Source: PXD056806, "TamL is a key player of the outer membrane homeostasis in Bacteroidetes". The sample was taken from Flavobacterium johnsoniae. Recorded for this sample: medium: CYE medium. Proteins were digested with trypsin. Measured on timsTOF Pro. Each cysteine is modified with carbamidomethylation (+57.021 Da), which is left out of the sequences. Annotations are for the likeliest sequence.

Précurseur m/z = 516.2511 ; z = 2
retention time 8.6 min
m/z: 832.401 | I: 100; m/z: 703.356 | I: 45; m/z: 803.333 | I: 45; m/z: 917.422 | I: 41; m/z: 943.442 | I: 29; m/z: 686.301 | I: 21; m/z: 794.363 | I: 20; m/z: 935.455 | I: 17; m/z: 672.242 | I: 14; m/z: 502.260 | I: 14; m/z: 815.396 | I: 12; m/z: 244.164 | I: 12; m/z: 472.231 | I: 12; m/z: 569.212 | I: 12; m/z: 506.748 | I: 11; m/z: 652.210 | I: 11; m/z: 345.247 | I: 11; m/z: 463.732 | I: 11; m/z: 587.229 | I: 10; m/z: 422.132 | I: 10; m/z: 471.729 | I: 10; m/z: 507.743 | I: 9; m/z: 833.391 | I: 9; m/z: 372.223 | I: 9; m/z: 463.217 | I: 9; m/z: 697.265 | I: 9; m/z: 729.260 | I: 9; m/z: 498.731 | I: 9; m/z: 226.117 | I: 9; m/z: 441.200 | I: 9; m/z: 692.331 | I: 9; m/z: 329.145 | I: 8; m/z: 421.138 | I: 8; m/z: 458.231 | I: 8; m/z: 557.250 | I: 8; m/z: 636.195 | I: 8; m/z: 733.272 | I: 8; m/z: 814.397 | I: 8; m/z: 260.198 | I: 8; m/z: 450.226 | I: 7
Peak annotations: 329.145 = b3, 345.247 = y3, 471.729 = y8-H2O²⁺, 472.231 = y8-NH3²⁺, 507.743 = precursor-NH3²⁺, 703.356 = y6, 814.397 = y7-H2O, 832.401 = y7, 943.442 = y8-NH3
Interpretation: AQEENDVVK
Confidence in the match: 90%
PTMs: none
Chemical formula: C42H70N12O18
Backbone bonds with an ion: 3 of 8
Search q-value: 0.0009